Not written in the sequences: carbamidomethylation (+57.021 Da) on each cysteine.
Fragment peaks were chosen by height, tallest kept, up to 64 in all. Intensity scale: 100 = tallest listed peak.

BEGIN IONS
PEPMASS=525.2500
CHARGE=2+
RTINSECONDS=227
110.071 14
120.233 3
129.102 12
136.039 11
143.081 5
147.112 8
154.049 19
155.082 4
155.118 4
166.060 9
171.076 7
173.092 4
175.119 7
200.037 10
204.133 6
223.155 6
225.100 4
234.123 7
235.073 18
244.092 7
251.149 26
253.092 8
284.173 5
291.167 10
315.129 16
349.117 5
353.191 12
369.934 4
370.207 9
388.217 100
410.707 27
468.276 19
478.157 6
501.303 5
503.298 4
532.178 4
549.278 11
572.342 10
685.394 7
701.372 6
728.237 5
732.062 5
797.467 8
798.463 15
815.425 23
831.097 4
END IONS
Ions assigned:
- 147.112: y1
- 204.133: y2
- 291.167: y3
- 388.217: y4
- 501.303: y5
- 572.342: y6
- 701.372: y7
- 815.425: y8
- 235.073: b2
- 349.117: b3
- 478.157: b4
- 129.102: y1-18
- 370.207: y4-18
- 171.076: b2-64
- 532.178: b5-17
- 244.092: NE internal
- 315.129: NEA internal
Best match: SM[+15.9949]NEAIPSGK (almost certain, 99%)
Mods: oxidation on M2
Calculated mass: 1048.4859 Da
Share of listed intensity explained: 48%
Residues whose order the peaks leave open: S1-M2

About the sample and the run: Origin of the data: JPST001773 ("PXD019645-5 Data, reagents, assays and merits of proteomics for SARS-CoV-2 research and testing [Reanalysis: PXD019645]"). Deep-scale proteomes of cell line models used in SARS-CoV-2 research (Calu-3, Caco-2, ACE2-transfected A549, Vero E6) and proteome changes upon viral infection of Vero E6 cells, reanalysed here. Digestion: trypsin. The measurements were made on Orbitrap Fusion Lumos.